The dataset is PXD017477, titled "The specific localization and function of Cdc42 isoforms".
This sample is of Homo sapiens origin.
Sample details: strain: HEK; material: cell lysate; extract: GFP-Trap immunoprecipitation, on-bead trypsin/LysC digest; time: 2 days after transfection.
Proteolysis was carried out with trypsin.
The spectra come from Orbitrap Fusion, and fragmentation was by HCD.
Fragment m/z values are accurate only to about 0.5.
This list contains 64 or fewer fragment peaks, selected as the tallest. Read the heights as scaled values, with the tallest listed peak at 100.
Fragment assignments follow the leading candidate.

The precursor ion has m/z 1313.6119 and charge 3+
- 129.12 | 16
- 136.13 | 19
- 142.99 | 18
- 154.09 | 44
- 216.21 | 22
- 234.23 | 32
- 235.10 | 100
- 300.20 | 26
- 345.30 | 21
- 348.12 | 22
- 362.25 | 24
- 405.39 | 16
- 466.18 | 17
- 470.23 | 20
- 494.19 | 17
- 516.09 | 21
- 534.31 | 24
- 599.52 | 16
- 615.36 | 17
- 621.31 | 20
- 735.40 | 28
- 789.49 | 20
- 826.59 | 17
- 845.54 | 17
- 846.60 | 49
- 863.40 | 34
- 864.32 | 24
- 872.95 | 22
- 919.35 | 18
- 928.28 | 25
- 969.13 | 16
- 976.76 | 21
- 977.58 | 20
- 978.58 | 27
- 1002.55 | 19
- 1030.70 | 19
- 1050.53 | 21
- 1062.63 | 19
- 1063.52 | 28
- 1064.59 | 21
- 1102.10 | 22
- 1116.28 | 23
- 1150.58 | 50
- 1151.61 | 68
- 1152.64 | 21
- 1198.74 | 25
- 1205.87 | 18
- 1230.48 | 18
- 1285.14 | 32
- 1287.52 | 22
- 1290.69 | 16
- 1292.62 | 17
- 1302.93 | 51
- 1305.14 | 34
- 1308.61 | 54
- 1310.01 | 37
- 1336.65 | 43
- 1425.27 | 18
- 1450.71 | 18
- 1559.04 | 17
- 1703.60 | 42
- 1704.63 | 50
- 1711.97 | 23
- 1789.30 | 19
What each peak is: y(1)-H2O at 129.12, y(2)-H2O at 216.21, y(2) at 234.23, b(2) at 235.10, y(3)-NH3 at 345.30, b(3) at 348.12, y(3) at 362.25, b(5) at 534.31, b(11)^2 at 615.36, y(5) at 621.31, y(6) at 735.40, b(8) or y(24)^3 at 846.60, y(7) at 863.40, y(9) at 1063.52, y(9) 13C at 1064.59, y(10) at 1150.58, y(25)^2 at 1305.14, y(12) at 1336.65, y(13) at 1450.71, y(32)^2 at 1703.60, b(34)^2 at 1789.30
Call: SM[Oxidation]IGEPTNFVHTAHVGSGDLFSGMNSVSSIQNQMQSK (99%)
Theoretical neutral mass: 3937.8033 Da
Intensity explained: 39%
Cleavages seen: 14 of 36
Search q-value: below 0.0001
Protein match: CDC42 small effector protein 2 (CDC42SE2, Q9NRR3)
Location: 27-63
Neutral mass: 3937.814 Da
Order taken from the database: S1-M2, G4-E5, P6-H11, A13-M24, S26-V27, S29-I30, Q33-M34, S36-K37